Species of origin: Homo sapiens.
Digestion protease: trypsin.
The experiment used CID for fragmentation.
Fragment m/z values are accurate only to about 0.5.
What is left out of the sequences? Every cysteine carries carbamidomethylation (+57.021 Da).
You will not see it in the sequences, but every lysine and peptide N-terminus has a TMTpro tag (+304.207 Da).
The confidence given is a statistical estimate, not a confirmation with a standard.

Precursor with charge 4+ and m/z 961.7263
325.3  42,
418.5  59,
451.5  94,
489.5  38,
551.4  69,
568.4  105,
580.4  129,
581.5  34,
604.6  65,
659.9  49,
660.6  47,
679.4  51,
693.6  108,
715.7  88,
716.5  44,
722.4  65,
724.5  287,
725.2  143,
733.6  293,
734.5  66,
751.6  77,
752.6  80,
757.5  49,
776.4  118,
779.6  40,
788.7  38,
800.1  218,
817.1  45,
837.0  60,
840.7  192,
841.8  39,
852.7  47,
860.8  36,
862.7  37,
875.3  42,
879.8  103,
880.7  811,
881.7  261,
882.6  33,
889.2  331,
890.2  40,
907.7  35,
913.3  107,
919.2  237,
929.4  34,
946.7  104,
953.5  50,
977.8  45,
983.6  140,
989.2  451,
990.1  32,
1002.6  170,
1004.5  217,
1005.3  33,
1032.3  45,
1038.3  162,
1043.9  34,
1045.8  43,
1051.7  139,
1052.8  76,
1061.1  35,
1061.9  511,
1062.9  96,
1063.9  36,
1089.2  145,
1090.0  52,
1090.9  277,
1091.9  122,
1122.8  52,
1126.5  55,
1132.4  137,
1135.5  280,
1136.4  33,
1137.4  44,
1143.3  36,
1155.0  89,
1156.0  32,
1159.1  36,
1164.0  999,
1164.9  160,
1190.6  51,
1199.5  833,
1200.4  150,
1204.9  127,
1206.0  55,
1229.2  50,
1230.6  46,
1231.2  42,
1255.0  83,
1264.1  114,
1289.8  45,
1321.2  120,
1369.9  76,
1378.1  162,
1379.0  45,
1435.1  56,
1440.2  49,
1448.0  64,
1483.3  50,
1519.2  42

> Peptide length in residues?
The peptide has 27 residues.

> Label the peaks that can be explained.
m/z 451.5: y1 +K
m/z 580.4: y2 +E
m/z 693.6: y3 +L
m/z 840.7: y4 +F
m/z 1090.9: y6 +HI
m/z 752.6: y9²⁺ +FHE
m/z 817.1: y10²⁺ +E
m/z 889.2: y12²⁺ +GS
m/z 946.7: y13²⁺ +D
m/z 1004.5: y14²⁺ +D
m/z 1061.9: y15²⁺ +D
m/z 1135.5: y16²⁺ +F
m/z 1164.0: y17²⁺ +G
m/z 776.4: y17³⁺
m/z 1199.5: y18²⁺ +A
m/z 800.1: y18³⁺
m/z 1264.1: y19²⁺ +E
m/z 989.2: y23³⁺
m/z 1038.3: y24³⁺ +F
m/z 418.5: b1 +L
m/z 604.6: b2 +W
m/z 733.6: b3 +E
m/z 880.7: b4 +F
m/z 977.8: b5 +P
m/z 1204.9: b7 +IN
m/z 1448.0: b9 +NE
m/z 1002.6: b23³⁺
m/z 1089.2: b25³⁺ +FL
m/z 1255.0: y19-H2O²⁺
m/z 862.7: b4-H2O
m/z 581.5: y2 13C
m/z 734.5: b3 13C
m/z 841.8: y4 13C
m/z 881.7: b4 13C
m/z 1091.9: y6 13C
m/z 1206.0: b7 13C

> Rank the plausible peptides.
  LWEFPINNEAGFDDDGSEFHEHIFLEK	99%

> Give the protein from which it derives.
Small ribosomal subunit protein mS31 (MRPS31, Q92665), residues 310 to 336.